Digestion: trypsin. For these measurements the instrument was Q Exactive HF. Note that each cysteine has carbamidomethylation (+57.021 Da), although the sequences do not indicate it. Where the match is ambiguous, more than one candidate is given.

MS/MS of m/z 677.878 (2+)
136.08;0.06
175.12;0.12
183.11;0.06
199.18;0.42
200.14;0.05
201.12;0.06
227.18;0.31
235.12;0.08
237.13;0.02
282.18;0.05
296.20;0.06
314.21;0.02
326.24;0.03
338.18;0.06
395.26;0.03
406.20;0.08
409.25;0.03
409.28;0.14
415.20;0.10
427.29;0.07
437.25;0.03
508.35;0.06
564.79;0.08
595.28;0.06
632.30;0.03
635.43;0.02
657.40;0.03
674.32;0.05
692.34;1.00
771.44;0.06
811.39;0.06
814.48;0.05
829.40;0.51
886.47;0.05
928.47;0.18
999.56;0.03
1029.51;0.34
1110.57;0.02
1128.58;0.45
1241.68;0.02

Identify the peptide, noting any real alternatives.
* LIVTVHPSFGER 99%

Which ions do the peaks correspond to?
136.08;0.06 ?
175.12;0.12 y1
183.11;0.06 internal VT-H2O
199.18;0.42 a2
200.14;0.05 ?
201.12;0.06 internal VT
227.18;0.31 b2
235.12;0.08 internal HP
237.13;0.02 internal VH
282.18;0.05 ?
296.20;0.06 internal IVT-H2O
314.21;0.02 internal IVT
326.24;0.03 b3
338.18;0.06 internal TVH
395.26;0.03 ?
406.20;0.08 y7-H2O++
409.25;0.03 ?
409.28;0.14 b4-H2O
415.20;0.10 y7++
427.29;0.07 b4
437.25;0.03 internal VTVH
508.35;0.06 b5-H2O
564.79;0.08 y10++
595.28;0.06 y5
632.30;0.03 ?
635.43;0.02 ?
657.40;0.03 ?
674.32;0.05 y6-H2O
692.34;1.00 y6
771.44;0.06 ?
811.39;0.06 y7-H2O
814.48;0.05 ?
829.40;0.51 y7
886.47;0.05 ?
928.47;0.18 y8
999.56;0.03 ?
1029.51;0.34 y9
1110.57;0.02 y10-H2O
1128.58;0.45 y10
1241.68;0.02 ?

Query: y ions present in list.
y1, y5, y6, y7, y8, y9 and y10.

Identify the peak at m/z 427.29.
m/z 427.29 is due to b4, that is, the first 4 residues (LIVT), charge 1+.